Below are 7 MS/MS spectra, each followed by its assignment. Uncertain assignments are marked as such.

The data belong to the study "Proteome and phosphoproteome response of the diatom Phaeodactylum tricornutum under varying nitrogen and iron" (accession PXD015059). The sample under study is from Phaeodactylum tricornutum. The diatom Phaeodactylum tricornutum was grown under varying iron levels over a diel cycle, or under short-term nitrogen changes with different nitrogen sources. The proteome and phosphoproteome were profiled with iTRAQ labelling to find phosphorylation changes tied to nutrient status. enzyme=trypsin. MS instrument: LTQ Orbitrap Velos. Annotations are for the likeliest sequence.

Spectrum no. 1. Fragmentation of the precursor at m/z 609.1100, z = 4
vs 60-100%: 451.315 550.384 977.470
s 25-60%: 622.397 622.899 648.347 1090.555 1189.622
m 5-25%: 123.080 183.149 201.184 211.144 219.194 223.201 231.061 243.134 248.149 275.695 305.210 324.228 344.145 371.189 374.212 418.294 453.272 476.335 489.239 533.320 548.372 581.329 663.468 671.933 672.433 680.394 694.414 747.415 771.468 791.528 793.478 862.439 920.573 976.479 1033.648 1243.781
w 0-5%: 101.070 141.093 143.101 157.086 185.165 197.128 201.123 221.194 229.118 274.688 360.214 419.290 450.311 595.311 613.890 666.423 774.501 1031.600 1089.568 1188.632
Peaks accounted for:
y1 451.315
y2 550.384
y2^2 275.695
y3 663.468
y4 791.528
y5 920.573
y6 1033.648
y8 1243.781
y8^2 622.397
y9^2 671.933
b1 418.294
b2 533.320
b3 648.347
b4 747.415
b5 862.439
b6 977.470
b7 1090.555
b8 1189.622
y4-17 774.501
y8-17^2 613.890
internal PL-28 183.149
internal VP 197.128
internal DI-28 201.123
internal PL 211.144
internal DI 229.118
internal DD 231.061
internal LE 243.134
internal PLL 324.228
internal N(deam)DI 344.145
internal LEQ 371.189
internal PLLE 453.272
internal PLLEQ 581.329
internal PLLEQL 694.414
imm Q 101.070
tag ion 305.210
y8^2 iso1 622.899
y9^2 iso1 672.433
Best candidate: (itraq8)-IDDVN(deam)DIVPLLEQLVK(itraq8) at M+1 (prob. 90%)

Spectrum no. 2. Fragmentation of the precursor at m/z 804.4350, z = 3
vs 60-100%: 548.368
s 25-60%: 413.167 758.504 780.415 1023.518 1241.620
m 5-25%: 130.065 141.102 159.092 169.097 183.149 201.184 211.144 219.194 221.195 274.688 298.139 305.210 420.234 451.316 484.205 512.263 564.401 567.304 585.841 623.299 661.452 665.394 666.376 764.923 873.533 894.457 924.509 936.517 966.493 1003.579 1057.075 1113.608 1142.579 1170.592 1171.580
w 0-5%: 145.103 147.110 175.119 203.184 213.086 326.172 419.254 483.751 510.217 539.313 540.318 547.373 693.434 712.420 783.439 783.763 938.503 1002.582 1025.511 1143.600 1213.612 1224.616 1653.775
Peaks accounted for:
y1 451.316
y2 548.368
y2^2 274.688
y3 661.452
y4 758.504
y5 873.533
y6 1002.582
y8^2 585.841
b1 420.234
b2 567.304
b3 666.376
b4 780.415
b5 966.493
b6 1023.518
b7 1170.592
b8 1241.620
b12 1653.775
a2 539.313
a5 938.503
internal AP-28 141.102
internal AP 169.097
internal PL-28 183.149
internal PL 211.144
internal DP 213.086
internal PAE 298.139
internal DPL 326.172
internal PAED 413.167
internal PAEDP 510.217
internal PAEDPL 623.299
imm W 159.092
tag ion 305.210
Best candidate: (itraq8)-N(deam)FVNWGFAPAEDPLPK(itraq8) (prob. 95%)
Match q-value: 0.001

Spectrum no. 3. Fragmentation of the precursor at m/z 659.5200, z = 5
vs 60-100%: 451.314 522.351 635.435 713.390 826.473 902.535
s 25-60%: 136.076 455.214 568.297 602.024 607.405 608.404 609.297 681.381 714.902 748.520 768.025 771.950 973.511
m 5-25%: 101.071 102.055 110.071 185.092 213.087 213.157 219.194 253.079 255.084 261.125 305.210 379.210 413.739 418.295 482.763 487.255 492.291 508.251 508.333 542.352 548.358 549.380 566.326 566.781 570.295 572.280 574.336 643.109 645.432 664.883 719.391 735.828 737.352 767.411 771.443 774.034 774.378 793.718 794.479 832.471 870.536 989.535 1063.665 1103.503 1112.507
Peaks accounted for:
y3 379.210
y4 508.251
y5 609.297
y6 737.352
y21^3 774.034
b3 566.326
b4 713.390
b5 826.473
b6 973.511
y10-18^2 566.781
y20-17^2 1103.503
imm Q 101.071
imm E 102.055
imm H 110.071
tag ion 305.210
Best candidate: (itraq8)-GFGFIM(ox)PDDGSTDVFVHQTAIQTEGFR at M+1 (prob. 60%); or (itraq8)-GFGFIM(ox)PDDGSTDVFVHQ(deam)TAIQTEGFR (prob. 25%)
Deamidation and a 13C precursor both add about 1 Da.

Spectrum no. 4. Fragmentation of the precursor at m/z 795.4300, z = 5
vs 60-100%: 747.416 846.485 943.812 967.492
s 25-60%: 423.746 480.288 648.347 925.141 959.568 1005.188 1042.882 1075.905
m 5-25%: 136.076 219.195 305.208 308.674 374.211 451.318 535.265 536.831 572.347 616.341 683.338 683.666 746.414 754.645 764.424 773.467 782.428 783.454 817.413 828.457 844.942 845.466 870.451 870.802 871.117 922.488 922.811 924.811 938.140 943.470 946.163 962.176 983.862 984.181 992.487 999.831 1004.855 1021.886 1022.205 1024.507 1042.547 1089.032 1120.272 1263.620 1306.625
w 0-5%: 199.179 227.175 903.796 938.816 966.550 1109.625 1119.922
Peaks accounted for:
y6 616.341
y6^2 308.674
y8 817.413
y12^2 844.942
y15^2 1024.507
y15^3 683.338
y16^2 1089.032
y17^3 870.451
y18^3 924.811
y19^3 943.812
y20^3 967.492
y21^3 1005.188
y22^3 1042.882
y23^3 1075.905
b2 535.265
b3 648.347
b4 747.416
b5 846.485
b6 959.568
prec-64^5 782.428
internal IL-28 199.179
internal IL 227.175
imm Y 136.076
y15^3 iso1 683.666
y18^3 iso1 925.141
Best candidate: (itraq8)-DDLVVILAGYK(itraq8)EPM(ox)DK(itraq8)FYESNPGLSSR at M+1 (prob. 90%); or (itraq8)-DDLVVILAGYK(itraq8)EP(ox)MDK(itraq8)FYESNPGLSSR at M+1 (prob. 5%)
The peaks do not settle the modification site.
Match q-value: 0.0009

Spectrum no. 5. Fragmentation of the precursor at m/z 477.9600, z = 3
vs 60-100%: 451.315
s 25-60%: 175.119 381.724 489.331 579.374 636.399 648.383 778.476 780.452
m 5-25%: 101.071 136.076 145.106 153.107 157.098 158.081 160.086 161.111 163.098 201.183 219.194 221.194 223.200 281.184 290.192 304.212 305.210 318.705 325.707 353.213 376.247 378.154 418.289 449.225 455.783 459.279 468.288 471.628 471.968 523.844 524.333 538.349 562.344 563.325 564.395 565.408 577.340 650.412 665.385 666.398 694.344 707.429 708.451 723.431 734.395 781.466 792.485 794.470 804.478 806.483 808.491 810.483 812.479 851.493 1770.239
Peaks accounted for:
y1 451.315
y2 579.374
y2^2 290.192
y3 650.412
y3^2 325.707
y4 707.429
y5 794.470
b1 376.247
b2 489.331
b3 636.399
b4 723.431
b5 780.452
b6 851.493
y2-17 562.344
imm Q 101.071
tag ion 305.210
Best candidate: (itraq8)-ALFSGAQK(itraq8) at M+2 (prob. 99%)
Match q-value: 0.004

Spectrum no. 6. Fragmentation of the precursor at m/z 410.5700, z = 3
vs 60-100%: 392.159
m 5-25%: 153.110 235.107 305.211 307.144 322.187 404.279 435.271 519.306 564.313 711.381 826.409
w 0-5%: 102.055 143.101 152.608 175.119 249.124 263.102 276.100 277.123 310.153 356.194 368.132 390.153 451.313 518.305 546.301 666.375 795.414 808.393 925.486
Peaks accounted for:
y1 175.119
y2 322.187
y3 435.271
y4 564.313
y5 711.381
y5^2 356.194
y6 826.409
b1 404.279
b2 519.306
b3 666.375
b4 795.414
y4-18 546.301
y6-18 808.393
internal N(deam)F-28 235.107
internal N(deam)F 263.102
imm E 102.055
tag ion 305.211
Best candidate: (itraq8)-VN(deam)FEIFR (prob. 99%)
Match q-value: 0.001

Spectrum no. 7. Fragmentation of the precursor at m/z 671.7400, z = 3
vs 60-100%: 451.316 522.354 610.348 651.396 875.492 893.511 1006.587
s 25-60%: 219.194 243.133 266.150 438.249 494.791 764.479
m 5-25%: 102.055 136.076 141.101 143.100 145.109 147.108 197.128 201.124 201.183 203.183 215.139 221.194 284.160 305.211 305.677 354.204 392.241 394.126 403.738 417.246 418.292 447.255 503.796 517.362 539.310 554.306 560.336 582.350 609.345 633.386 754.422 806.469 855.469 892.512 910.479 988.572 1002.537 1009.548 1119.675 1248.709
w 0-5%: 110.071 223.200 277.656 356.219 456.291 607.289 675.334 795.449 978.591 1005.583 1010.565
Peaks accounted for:
y1 451.316
y2 522.354
y3 651.396
y4 764.479
b1 392.241
b2 539.310
b3 610.348
b5 806.469
b7 1006.587
b8 1119.675
b9 1248.709
y3-18 633.386
b6-18 875.492
b7-18 988.572
a3 582.350
a7 978.591
internal PV 197.128
internal SL 201.124
internal IE-28 215.139
internal IE 243.133
internal PVS-18 266.150
internal PVS 284.160
internal LIE 356.219
imm E 102.055
tag ion 305.211
Best candidate: (itraq8)-SFAPVSLIELEAK(itraq8) at M+1 (prob. 99%)
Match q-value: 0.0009